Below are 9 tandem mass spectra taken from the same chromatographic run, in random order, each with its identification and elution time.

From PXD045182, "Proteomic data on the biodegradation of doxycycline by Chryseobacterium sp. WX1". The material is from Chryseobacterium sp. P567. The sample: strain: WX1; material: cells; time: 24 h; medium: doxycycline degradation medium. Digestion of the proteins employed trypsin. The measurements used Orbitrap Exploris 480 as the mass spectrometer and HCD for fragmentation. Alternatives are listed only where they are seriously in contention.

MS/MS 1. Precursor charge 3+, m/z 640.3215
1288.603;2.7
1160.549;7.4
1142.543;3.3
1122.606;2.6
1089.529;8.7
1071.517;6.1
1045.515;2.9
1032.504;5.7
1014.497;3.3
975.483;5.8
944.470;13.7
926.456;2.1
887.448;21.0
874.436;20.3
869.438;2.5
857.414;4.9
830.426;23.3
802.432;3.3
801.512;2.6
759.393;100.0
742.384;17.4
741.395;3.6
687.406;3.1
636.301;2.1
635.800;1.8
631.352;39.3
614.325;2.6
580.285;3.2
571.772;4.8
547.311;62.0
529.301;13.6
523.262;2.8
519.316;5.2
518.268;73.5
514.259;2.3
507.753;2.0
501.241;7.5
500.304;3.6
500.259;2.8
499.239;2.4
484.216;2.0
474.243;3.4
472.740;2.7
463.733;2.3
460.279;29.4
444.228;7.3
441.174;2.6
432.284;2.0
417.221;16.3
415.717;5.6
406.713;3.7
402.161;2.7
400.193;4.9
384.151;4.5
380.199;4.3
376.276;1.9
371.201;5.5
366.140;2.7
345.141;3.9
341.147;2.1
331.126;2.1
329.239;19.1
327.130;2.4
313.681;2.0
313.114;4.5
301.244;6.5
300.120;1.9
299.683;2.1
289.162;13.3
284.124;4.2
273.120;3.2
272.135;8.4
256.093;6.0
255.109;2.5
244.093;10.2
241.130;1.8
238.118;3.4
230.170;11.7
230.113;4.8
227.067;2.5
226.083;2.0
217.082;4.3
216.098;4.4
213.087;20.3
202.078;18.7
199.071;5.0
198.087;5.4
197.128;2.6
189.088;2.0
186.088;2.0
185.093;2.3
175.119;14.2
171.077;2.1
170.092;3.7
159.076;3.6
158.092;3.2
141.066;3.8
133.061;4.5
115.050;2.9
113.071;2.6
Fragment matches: 175.119 = y1 | 289.162 = y2 | 417.221 = y3 | 518.268 = y4 | 631.352 = y5 | 874.436 = y7 | 975.483 = y8 | 1032.504 = y9 | 1089.529 = y10 | 329.239 = b1 | 460.279 = b2 | 547.311 = b3 | 759.393 = b5 | 830.426 = b6 | 887.448 = b7 | 944.470 = b8 | 1045.515 = b9 | 1160.549 = b10 | 1288.603 = b11 | 158.092 = y1-NH3 | 272.135 = y2-NH3 | 400.193 = y3-NH3 | 500.259 = y4-H2O | 501.241 = y4-NH3 | 614.325 = y5-NH3 | 742.384 = y6-NH3 | 371.201 = y6-H2O²⁺ | 857.414 = y7-NH3 | 1014.497 = y9-H2O | 507.753 = y9-H2O²⁺ | 1071.517 = y10-H2O | 529.301 = b3-H2O | 869.438 = b7-H2O | 926.456 = b8-H2O | 1142.543 = b10-H2O | 301.244 = a1 | 432.284 = a2 | 519.316 = a3 | 802.432 = a6 | 115.050 = GG internal | 141.066 = GT-H2O internal | 159.076 = GT internal | 185.093 = SP internal | 186.088 = AGG internal | 189.088 = TD-CO internal | 198.087 = GGT-H2O internal | 199.071 = TD-H2O internal | 213.087 = PD internal | 216.098 = GGT internal | 217.082 = TD internal | 230.113 = TQ internal | 244.093 = DQ internal | 284.124 = PDA internal | 300.120 = SPD internal | 327.130 = TDQ-H2O internal | 331.126 = GGTD internal | 341.147 = PDAG internal | 345.141 = TDQ internal | 402.161 = GTDQ internal | 230.170 = tag ion
Possible sequences:
* [TMT6plex]-VMSPDAGGTDQITQNR (0.99)
RT (min): 22.0

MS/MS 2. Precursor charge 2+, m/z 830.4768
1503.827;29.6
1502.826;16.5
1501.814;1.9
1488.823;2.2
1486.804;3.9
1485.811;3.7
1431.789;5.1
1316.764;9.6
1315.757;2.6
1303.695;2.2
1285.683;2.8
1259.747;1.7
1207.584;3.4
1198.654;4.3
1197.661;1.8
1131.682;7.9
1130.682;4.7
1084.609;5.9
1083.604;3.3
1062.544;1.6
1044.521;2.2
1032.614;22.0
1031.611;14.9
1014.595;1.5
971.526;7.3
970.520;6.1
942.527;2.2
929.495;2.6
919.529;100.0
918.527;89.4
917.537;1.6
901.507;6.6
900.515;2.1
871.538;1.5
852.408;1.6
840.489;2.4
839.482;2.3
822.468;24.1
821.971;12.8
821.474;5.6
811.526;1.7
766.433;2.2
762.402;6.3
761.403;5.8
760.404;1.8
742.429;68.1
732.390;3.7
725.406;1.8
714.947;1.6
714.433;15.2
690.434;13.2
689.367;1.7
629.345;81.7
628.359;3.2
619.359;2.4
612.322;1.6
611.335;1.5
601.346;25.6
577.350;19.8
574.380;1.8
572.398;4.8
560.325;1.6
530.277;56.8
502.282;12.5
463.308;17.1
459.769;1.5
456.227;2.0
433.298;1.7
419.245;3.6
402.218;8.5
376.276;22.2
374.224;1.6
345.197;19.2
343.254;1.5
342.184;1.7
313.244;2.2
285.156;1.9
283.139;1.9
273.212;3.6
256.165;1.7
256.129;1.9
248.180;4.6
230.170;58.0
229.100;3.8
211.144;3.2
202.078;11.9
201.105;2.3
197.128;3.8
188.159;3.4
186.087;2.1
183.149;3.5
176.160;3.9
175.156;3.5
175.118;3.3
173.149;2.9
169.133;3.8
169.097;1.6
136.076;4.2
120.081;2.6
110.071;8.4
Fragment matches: 376.276 = y1 | 463.308 = y2 | 577.350 = y3 | 690.434 = y4 | 821.474 = y5 | 918.527 = y6 | 459.769 = y6²⁺ | 1031.611 = y7 | 1130.682 = y8 | 1315.757 = y10 | 345.197 = b1 | 402.218 = b2 | 530.277 = b3 | 629.345 = b4 | 742.429 = b5 | 839.482 = b6 | 970.520 = b7 | 1083.604 = b8 | 560.325 = y3-NH3 | 900.515 = y6-H2O | 901.507 = y6-NH3 | 611.335 = b4-H2O | 612.322 = b4-NH3 | 725.406 = b5-NH3 | 374.224 = a2 | 502.282 = a3 | 601.346 = a4 | 714.433 = a5 | 942.527 = a7 | 821.971 = precursor-NH3²⁺ | 183.149 = IP-CO internal | 186.087 = GQ internal | 201.105 = PM-CO internal | 211.144 = IP internal | 229.100 = PM internal | 285.156 = GQV internal | 342.184 = IPM internal | 456.227 = PMLN internal | 230.170 = tag ion | 822.468 = precursor-NH3²⁺ isotope | 840.489 = b6 isotope | 919.529 = y6 isotope | 971.526 = b7 isotope
Possible sequences:
* [TMT6plex]-DGQVIPMLNSK[TMT6plex] (0.99)
RT (min): 34.1

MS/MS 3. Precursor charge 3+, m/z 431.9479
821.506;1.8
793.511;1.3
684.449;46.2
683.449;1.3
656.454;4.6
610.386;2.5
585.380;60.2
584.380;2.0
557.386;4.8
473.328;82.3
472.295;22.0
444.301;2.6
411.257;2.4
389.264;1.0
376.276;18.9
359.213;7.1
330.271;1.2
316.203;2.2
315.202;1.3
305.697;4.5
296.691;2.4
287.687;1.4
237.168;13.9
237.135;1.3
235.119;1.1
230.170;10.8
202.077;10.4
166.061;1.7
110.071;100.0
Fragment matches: 376.276 = y1 | 473.328 = y2 | 237.168 = y2²⁺ | 610.386 = y3 | 305.697 = y3²⁺ | 359.213 = b1 | 472.295 = b2 | 585.380 = b3 | 684.449 = b4 | 821.506 = b5 | 411.257 = b5²⁺ | 444.301 = a2 | 557.386 = a3 | 656.454 = a4 | 793.511 = a5 | 235.119 = HP internal | 237.135 = VH internal | 110.071 = Imm-H | 230.170 = tag ion
Possible sequences:
* [TMT6plex]-ELLVHPK[TMT6plex] (0.99)
RT (min): 25.1

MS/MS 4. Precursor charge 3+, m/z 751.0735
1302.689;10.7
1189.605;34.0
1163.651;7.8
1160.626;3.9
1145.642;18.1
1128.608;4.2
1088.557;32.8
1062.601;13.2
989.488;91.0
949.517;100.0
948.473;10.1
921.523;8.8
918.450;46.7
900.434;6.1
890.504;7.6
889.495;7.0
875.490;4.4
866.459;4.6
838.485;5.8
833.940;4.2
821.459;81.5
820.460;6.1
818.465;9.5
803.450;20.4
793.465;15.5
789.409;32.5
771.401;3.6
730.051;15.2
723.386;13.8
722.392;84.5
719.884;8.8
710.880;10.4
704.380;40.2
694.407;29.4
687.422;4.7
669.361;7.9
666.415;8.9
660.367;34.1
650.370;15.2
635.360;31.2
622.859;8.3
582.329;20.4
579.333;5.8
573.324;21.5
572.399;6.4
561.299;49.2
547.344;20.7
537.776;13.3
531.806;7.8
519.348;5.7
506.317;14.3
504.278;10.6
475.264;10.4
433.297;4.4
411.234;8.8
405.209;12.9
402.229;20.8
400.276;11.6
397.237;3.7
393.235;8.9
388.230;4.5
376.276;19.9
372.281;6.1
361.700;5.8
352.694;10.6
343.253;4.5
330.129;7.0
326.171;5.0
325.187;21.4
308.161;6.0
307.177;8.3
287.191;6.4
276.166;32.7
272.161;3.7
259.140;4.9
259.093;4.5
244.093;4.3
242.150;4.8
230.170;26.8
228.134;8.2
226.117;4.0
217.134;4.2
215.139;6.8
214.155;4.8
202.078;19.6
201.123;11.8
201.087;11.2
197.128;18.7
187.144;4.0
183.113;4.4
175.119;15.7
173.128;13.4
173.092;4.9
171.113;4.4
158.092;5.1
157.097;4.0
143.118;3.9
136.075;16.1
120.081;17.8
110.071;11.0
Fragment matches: 175.119 = y1 | 276.166 = y2 | 405.209 = y3 | 504.278 = y4 | 561.299 = y5 | 660.367 = y6 | 789.409 = y7 | 918.450 = y8 | 989.488 = y9 | 1088.557 = y10 | 1189.605 = y11 | 1302.689 = y12 | 393.235 = b1 | 506.317 = b2 | 635.360 = b3 | 722.392 = b4 | 821.459 = b5 | 949.517 = b6 | 1062.601 = b7 | 1163.651 = b8 | 158.092 = y1-NH3 | 259.140 = y2-NH3 | 771.401 = y7-H2O | 900.434 = y8-H2O | 704.380 = b4-H2O | 803.450 = b5-H2O | 1145.642 = b8-H2O | 793.465 = a5 | 921.523 = a6 | 143.118 = VA-CO internal | 157.097 = VG internal | 171.113 = VA internal | 173.092 = AE-CO internal | 173.128 = TV-CO internal | 183.113 = TV-H2O internal | 187.144 = IT-CO internal | 197.128 = IT-H2O internal | 201.087 = AE internal | 201.123 = TV internal | 214.155 = QI-CO internal | 215.139 = IT internal | 228.134 = VQ internal | 242.150 = QI internal | 259.093 = EE internal | 272.161 = TVA internal | 330.129 = AEE internal | 136.075 = Imm-Y | 230.170 = tag ion
Possible sequences:
* [TMT6plex]-YIESVQITVAEEVGVETR (0.99)
RT (min): 40.9

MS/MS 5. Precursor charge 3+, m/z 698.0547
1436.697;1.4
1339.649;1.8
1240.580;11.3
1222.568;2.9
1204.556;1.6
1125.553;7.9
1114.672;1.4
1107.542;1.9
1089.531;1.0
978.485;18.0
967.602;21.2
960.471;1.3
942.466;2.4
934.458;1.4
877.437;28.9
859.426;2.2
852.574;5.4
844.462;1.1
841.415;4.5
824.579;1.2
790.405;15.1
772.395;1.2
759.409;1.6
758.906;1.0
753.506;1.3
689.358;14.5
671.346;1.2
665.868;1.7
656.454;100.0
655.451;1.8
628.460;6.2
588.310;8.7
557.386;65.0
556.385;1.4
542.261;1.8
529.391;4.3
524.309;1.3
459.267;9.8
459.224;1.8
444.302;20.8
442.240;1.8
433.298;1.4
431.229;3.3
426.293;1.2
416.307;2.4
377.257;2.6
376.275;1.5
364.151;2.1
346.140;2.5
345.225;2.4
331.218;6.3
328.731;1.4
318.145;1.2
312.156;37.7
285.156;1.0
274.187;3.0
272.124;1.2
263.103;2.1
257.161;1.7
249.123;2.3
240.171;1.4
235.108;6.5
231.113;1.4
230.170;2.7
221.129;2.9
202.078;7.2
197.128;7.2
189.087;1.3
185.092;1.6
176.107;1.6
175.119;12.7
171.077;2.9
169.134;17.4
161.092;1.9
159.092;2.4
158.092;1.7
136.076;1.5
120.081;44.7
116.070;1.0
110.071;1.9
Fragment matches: 175.119 = y1 | 274.187 = y2 | 345.225 = y3 | 459.267 = y4 | 588.310 = y5 | 689.358 = y6 | 790.405 = y7 | 877.437 = y8 | 978.485 = y9 | 1125.553 = y10 | 1240.580 = y11 | 1339.649 = y12 | 1436.697 = y13 | 331.218 = b1 | 444.302 = b2 | 557.386 = b3 | 656.454 = b4 | 753.506 = b5 | 852.574 = b6 | 967.602 = b7 | 1114.672 = b8 | 158.092 = y1-NH3 | 257.161 = y2-NH3 | 442.240 = y4-NH3 | 671.346 = y6-H2O | 772.395 = y7-H2O | 859.426 = y8-H2O | 960.471 = y9-H2O | 1107.542 = y10-H2O | 1222.568 = y11-H2O | 426.293 = b2-H2O | 416.307 = a2 | 529.391 = a3 | 628.460 = a4 | 824.579 = a6 | 161.092 = TS-CO internal | 169.134 = VP-CO internal | 171.077 = TS-H2O internal | 189.087 = TS internal | 197.128 = VP internal | 221.129 = FT-CO internal | 231.113 = FT-H2O internal | 235.108 = DF-CO internal | 249.123 = FT internal | 263.103 = DF internal | 285.156 = NAV internal | 312.156 = PVD internal | 346.140 = DFT-H2O internal | 364.151 = DFT internal | 459.224 = PVDF internal | 120.081 = Imm-F | 230.170 = tag ion
Possible sequences:
* [TMT6plex]-TILVPVDFTSTTENAVR (0.99)
RT (min): 39.8

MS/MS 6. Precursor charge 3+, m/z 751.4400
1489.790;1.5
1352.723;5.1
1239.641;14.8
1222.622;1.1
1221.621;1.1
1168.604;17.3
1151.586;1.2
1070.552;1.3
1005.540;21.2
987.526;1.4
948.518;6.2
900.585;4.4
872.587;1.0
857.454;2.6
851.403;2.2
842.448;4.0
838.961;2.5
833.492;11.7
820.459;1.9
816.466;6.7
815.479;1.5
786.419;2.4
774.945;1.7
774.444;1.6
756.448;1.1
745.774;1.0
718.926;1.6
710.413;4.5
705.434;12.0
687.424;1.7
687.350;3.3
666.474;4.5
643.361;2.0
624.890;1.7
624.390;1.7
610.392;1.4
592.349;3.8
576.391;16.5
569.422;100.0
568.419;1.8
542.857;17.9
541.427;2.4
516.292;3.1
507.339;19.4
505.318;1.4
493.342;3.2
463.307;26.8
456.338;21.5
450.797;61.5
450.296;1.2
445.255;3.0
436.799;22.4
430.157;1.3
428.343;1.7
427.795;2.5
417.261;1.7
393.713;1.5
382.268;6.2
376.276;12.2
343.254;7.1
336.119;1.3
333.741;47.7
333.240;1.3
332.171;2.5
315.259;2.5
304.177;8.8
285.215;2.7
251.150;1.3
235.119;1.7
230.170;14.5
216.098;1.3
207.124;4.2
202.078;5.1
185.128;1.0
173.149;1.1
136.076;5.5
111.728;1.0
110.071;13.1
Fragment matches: 376.276 = y1 | 463.307 = y2 | 576.391 = y3 | 705.434 = y4 | 833.492 = y5 | 948.518 = y6 | 1005.540 = y7 | 1168.604 = y8 | 1239.641 = y9 | 1352.723 = y10 | 1489.790 = y11 | 842.448 = y13²⁺ | 343.254 = b1 | 456.338 = b2 | 569.422 = b3 | 666.474 = b4 | 900.585 = b6 | 450.797 = b6²⁺ | 507.339 = b7²⁺ | 542.857 = b8²⁺ | 624.390 = b9²⁺ | 710.413 = b11²⁺ | 774.444 = b12²⁺ | 838.961 = b13²⁺ | 687.424 = y4-H2O | 815.479 = y5-H2O | 816.466 = y5-NH3 | 987.526 = y7-H2O | 1151.586 = y8-NH3 | 1221.621 = y9-H2O | 1222.622 = y9-NH3 | 315.259 = a1 | 428.343 = a2 | 541.427 = a3 | 872.587 = a6 | 185.128 = LA internal | 207.124 = PH-CO internal | 235.119 = PH internal | 251.150 = HL internal | 332.171 = PPH internal | 336.119 = YGD internal | 430.157 = GDQE internal | 445.255 = IPPH internal | 516.292 = PPHLA internal | 110.071 = Imm-H | 136.076 = Imm-Y | 230.170 = tag ion | 624.890 = b9²⁺ isotope | 774.945 = b12²⁺ isotope
Possible sequences:
* [TMT6plex]-LIIPPHLAYGDQEISK[TMT6plex] (0.99)
Likely also present: [TMT6plex]-VNDEVASQLSYDISEK[TMT6plex] (3+), giving 505.318 = y2 | 592.349 = y3 | 687.350 = b4 | 786.419 = b5 | 820.459 = y5 | 857.454 = b6 | 1070.552 = y7
RT (min): 36.8

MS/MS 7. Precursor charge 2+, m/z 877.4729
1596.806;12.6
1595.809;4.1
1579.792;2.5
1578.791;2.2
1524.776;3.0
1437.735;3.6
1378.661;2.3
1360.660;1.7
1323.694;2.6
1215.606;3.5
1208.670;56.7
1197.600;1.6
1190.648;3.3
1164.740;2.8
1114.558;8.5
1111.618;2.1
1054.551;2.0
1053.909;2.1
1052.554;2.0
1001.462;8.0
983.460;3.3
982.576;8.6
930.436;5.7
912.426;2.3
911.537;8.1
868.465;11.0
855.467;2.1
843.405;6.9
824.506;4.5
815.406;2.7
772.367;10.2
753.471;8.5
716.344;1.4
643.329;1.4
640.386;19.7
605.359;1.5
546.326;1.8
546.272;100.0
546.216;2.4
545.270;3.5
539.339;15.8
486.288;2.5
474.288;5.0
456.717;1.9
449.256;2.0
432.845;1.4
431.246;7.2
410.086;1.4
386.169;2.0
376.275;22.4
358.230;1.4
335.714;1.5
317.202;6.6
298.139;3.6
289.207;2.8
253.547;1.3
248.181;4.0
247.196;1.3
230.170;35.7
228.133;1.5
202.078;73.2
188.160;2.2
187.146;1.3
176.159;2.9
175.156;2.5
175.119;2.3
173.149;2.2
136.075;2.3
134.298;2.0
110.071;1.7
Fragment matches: 376.275 = y1 | 539.339 = y2 | 640.386 = y3 | 753.471 = y4 | 824.506 = y5 | 911.537 = y6 | 982.576 = y7 | 1111.618 = y8 | 1208.670 = y9 | 1323.694 = y10 | 1437.735 = y11 | 317.202 = b1 | 431.246 = b2 | 546.272 = b3 | 643.329 = b4 | 772.367 = b5 | 843.405 = b6 | 930.436 = b7 | 1114.558 = b9 | 1215.606 = b10 | 1378.661 = b11 | 912.426 = b7-H2O | 983.460 = b8-H2O | 1197.600 = b10-H2O | 1360.660 = b11-H2O | 289.207 = a1 | 815.406 = a6 | 868.465 = precursor-H2O²⁺ | 298.139 = PEA internal | 136.075 = Imm-Y | 230.170 = tag ion
Possible sequences:
* [TMT6plex]-SNDPEASAITYK[TMT6plex] (0.99)
RT (min): 25.0

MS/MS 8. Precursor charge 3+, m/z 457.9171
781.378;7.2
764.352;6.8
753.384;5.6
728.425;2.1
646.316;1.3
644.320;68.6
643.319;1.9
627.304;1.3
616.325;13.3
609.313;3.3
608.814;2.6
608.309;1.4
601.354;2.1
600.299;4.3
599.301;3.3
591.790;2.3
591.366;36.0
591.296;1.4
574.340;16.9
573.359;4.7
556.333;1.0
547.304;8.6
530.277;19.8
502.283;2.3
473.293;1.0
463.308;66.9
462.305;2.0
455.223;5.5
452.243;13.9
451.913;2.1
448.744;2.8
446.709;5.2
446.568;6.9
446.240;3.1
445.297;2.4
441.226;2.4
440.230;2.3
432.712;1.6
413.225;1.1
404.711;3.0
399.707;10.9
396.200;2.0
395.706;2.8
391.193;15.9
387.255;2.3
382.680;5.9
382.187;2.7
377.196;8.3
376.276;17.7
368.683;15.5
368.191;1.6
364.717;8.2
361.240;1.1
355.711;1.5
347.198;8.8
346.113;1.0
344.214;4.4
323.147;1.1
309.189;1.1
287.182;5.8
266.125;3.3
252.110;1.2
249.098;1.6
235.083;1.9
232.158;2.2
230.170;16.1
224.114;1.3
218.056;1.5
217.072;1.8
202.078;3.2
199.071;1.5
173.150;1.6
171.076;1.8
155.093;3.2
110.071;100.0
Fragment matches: 376.276 = y1 | 463.308 = y2 | 232.158 = y2²⁺ | 591.366 = y3 | 728.425 = y4 | 364.717 = y4²⁺ | 344.214 = b1 | 530.277 = b3 | 644.320 = b4 | 781.378 = b5 | 391.193 = b5²⁺ | 455.223 = b6²⁺ | 445.297 = y2-H2O | 573.359 = y3-H2O | 574.340 = y3-NH3 | 287.182 = y3-H2O²⁺ | 355.711 = y4-H2O²⁺ | 413.225 = y5-NH3²⁺ | 448.744 = y6-NH3²⁺ | 441.226 = b2-H2O | 764.352 = b5-NH3 | 382.187 = b5-H2O²⁺ | 382.680 = b5-NH3²⁺ | 446.709 = b6-NH3²⁺ | 502.283 = a3 | 616.325 = a4 | 753.384 = a5 | 451.913 = precursor-H2O³⁺ | 452.243 = precursor-NH3³⁺ | 224.114 = NH-CO internal | 252.110 = NH internal | 266.125 = HQ internal | 323.147 = ANH internal | 110.071 = Imm-H | 230.170 = tag ion
Possible sequences:
* [TMT6plex]-NDANHQSK[TMT6plex] (0.99)
RT (min): 8.0

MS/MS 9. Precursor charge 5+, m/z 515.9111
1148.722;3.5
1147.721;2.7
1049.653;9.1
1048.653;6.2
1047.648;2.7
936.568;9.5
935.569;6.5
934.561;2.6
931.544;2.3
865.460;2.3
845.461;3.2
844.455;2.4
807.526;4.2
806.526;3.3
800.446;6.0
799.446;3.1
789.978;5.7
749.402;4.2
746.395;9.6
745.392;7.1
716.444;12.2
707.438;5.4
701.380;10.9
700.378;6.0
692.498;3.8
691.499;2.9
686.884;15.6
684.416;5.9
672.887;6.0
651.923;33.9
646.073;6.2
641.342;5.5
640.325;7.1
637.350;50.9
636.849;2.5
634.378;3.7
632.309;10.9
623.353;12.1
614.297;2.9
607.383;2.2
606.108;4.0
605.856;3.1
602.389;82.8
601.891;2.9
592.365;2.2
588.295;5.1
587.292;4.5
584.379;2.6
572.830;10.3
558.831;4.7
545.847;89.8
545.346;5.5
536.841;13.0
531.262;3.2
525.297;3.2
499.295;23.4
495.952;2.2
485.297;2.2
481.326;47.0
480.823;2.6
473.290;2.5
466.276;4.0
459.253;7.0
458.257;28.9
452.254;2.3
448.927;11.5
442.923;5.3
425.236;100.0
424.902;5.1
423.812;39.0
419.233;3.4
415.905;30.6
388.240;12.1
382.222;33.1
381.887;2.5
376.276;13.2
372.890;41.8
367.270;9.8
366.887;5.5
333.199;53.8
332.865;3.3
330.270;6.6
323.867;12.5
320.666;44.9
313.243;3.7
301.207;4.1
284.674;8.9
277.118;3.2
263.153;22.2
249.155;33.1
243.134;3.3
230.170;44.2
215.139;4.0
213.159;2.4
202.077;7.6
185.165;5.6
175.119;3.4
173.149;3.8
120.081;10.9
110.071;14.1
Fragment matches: 376.276 = y1 | 367.270 = y2²⁺ | 423.812 = y3²⁺ | 481.326 = y4²⁺ | 545.847 = y5²⁺ | 602.389 = y6²⁺ | 651.923 = y7²⁺ | 716.444 = y8²⁺ | 789.978 = y9²⁺ | 646.073 = y10³⁺ | 684.416 = y11³⁺ | 301.207 = b1 | 388.240 = b2 | 525.297 = b3 | 263.153 = b3²⁺ | 640.325 = b4 | 320.666 = b4²⁺ | 499.295 = b5²⁺ | 333.199 = b5³⁺ | 572.830 = b6²⁺ | 382.222 = b6³⁺ | 637.350 = b7²⁺ | 425.236 = b7³⁺ | 686.884 = b8²⁺ | 458.257 = b8³⁺ | 495.952 = b9³⁺ | 865.460 = b11²⁺ | 536.841 = y5-H2O²⁺ | 707.438 = y8-H2O²⁺ | 185.165 = VL-CO internal | 213.159 = VL internal | 215.139 = LE-CO internal | 243.134 = LE internal | 277.118 = FE internal | 473.290 = DK[TMT6plex] internal | 634.378 = K[TMT6plex]FE internal | 749.402 = DK[TMT6plex]FE internal | 110.071 = Imm-H | 120.081 = Imm-F | 230.170 = tag ion
Possible sequences:
* [TMT6plex]-ASHDK[TMT6plex]FEVLEDLK[TMT6plex]K[TMT6plex] (0.99)
RT (min): 34.7